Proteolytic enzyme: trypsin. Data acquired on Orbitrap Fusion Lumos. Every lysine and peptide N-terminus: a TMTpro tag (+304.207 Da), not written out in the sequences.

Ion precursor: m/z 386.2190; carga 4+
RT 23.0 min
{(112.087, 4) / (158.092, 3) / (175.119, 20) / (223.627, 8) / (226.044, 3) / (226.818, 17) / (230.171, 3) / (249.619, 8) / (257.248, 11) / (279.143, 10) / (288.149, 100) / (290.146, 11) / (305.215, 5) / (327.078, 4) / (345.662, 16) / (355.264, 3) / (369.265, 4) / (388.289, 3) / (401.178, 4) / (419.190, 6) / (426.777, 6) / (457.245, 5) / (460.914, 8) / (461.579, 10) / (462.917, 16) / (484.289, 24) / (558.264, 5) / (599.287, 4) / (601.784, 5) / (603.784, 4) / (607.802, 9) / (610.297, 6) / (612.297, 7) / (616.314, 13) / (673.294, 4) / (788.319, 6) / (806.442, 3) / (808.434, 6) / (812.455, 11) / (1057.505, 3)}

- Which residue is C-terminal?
  Arginine, R.

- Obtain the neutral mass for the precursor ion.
  The expression (m/z − 1.00728) × 4 evaluates to 1540.847 Da.

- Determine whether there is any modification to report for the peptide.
  No modifications to list.

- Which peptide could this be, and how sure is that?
  KDDERDR (high)

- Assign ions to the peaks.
  - y4 2+, 288.149
- b3 2+, 484.289
- y1, 175.119
- y5 2+, 345.662
- y2, 290.146
- y4-H2O 2+, 279.143
- y3 2+, 223.627
- b2 2+, 426.777
- y6-NH3, 788.319
- y4-NH3, 558.264
- tag ion, 305.215
- b1 2+, 369.265
- int. DER, 401.178
- y5-NH3, 673.294
- imm. R-NH3, 112.087
- y1-NH3, 158.092

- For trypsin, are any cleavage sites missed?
  Missed sites: 2, after K1 and R5.